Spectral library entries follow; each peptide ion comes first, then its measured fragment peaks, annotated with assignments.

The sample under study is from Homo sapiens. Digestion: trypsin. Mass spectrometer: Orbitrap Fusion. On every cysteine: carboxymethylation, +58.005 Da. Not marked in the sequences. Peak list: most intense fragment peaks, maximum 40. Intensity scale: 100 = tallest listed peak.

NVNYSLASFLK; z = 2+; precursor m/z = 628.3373
120.081 66 immonium F
129.102 21 y1-H2O
130.086 13 y1-NH3
136.076 46 immonium Y
141.102 16
147.113 18 y1
159.092 14
169.098 20
173.466 32
175.119 19
186.124 100 a2
191.082 11
214.119 31 b2
238.083 13
251.104 30 internal-YS
267.150 21
375.235 11
444.249 15
492.796 10
494.302 14 y4
565.340 15 y5
568.315 10
571.325 11 y10(2+)
579.765 12
601.336 18
631.398 12
651.381 12
678.422 13 y6
714.418 16
732.362 26
738.416 34
765.453 32 y7
827.509 15
851.498 27
928.513 22 y8
961.466 23
962.484 15
979.564 12
1042.561 58 y9
1151.614 16
Match confidence: very high, 99%

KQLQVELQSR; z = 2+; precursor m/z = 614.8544
129.102 70
175.119 11 y1
197.128 10
218.149 10
222.124 11
239.150 11 b2-H2O
240.135 19 b2-NH3
242.151 21 internal-QL
261.157 11
269.126 24
298.177 24
311.173 13
341.220 11 internal-LQV
343.167 11
354.218 10
370.250 14 b3
374.242 11
380.135 13
411.260 17
419.251 21
479.557 14
501.242 14
503.290 13 y4
541.805 12 y9-H2O(2+)
543.278 12
571.253 11
597.372 10 b5
598.265 21
598.359 10
606.346 18 precursor-NH3(2+)
632.339 35 y5
695.534 11
731.408 41 y6
829.421 75
859.469 33 y7
972.553 100 y8
1083.577 21 y9-NH3
1100.615 35 y9
1101.595 17
1102.617 11
Match confidence: very high, 99%

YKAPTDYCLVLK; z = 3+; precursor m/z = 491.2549
120.081 8
129.102 38 y1-H2O
130.086 12 y1-NH3
134.027 10
136.075 100 immonium Y
147.044 5
147.113 24 y1
173.128 7
173.467 7
185.165 7 internal-LV-CO
213.160 9 internal-LV
216.634 5
228.134 7
247.111 8 internal-CL-CO
251.103 8
258.153 5
260.197 36 y2
275.106 16 internal-CL
292.166 13 b2
296.124 4 internal-PTD-H2O
297.091 5 internal-YC-CO
314.135 8 internal-PTD
325.087 7 internal-YC
346.178 7 b3-NH3
359.267 18 y3
363.204 13 b3
374.175 14 internal-CLV
385.173 12 internal-APTD
438.172 8 internal-YCL
440.114 5 internal-DYC
472.352 19 y4
495.258 5
513.269 8
543.293 5 b5-H2O
555.282 5 y9(2+)
608.347 4
633.368 43 y5
676.334 16 b6
796.433 18 y6
911.460 15 y7
Match confidence: very high, 99%